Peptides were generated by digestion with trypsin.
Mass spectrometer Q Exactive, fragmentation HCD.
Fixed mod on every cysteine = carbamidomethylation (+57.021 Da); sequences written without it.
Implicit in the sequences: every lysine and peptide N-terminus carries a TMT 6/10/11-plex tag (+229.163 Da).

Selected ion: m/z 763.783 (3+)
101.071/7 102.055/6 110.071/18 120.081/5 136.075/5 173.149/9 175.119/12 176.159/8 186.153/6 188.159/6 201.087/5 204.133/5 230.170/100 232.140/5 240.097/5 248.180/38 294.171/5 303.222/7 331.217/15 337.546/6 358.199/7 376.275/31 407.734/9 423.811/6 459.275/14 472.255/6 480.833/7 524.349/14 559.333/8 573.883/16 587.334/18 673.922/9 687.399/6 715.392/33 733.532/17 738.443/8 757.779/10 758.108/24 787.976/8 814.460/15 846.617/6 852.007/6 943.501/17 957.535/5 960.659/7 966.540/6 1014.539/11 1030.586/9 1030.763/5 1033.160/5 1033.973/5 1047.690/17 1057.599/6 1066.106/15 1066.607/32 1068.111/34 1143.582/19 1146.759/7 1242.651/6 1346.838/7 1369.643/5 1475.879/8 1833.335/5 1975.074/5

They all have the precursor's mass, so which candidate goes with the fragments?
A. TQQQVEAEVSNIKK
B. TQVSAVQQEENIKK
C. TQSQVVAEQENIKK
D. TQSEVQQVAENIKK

TQQQVEAEVSNIKK, option A.

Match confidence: confident
Annotation: 376.275 (y1), 733.532 (y2), 846.617 (y3), 423.811 (y3++), 960.659 (y4), 480.833 (y4++), 1047.690 (y5), 524.349 (y5++), 1146.759 (y6), 573.883 (y6++), 1346.838 (y8), 673.922 (y8++), 1475.879 (y9), 738.443 (y9++), 787.976 (y10++), 852.007 (y11++), 331.217 (b1), 459.275 (b2), 587.334 (b3), 715.392 (b4), 814.460 (b5), 943.501 (b6), 1014.539 (b7), 1143.582 (b8), 1242.651 (b9), 957.535 (b13++), 303.222 (a1), 687.399 (a4), 757.779 (prec-H2O+++), 758.108 (prec-NH3+++), 201.087 (int EA), 101.071 (immonium Q), 102.055 (immonium E), 230.170 (tag ion)